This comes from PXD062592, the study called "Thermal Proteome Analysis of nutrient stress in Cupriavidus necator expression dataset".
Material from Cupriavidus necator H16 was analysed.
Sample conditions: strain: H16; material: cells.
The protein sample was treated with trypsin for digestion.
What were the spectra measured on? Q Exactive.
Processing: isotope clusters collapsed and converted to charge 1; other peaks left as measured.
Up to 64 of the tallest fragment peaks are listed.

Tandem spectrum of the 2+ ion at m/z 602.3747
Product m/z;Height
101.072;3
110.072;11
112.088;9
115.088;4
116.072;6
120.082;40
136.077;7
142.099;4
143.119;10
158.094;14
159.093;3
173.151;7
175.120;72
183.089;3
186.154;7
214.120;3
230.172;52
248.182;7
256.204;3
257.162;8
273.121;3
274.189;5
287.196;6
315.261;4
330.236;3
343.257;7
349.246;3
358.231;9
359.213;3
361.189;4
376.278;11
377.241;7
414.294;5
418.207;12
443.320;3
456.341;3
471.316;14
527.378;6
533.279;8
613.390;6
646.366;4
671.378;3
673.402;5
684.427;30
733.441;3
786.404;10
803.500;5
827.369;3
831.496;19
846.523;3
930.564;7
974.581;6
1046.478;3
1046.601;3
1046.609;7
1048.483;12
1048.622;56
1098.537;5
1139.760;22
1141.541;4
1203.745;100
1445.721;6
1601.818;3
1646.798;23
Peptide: (tmt)-GAIVNFVVR (very high)
Molecular formula: C53[13C]4H95N14[15N]O13; Calculated monoisotopic mass: 1202.7338 Da; Precursor mass error: +0.8 ppm; Bond coverage: 7 of 8; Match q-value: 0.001; Protein: Long-chain-fatty-acid--CoA ligase (fadD3, Q0K6K9); Position in protein: 160-168
Assignments: y1 = 175.120, y2 = 274.189, y6 = 733.441, y7 = 846.523, b1 = 287.196, b2 = 358.231, b3 = 471.316, b5 = 684.427, b6 = 831.496, b7 = 930.564, y1-NH3 = 158.094, y2-NH3 = 257.162, a2 = 330.236, a3 = 443.320, a6 = 803.500, precursor = 1203.745, internal VNF = 361.189, Imm-R-NH3 = 112.088, Imm-F = 120.082, cleaved tag = 230.172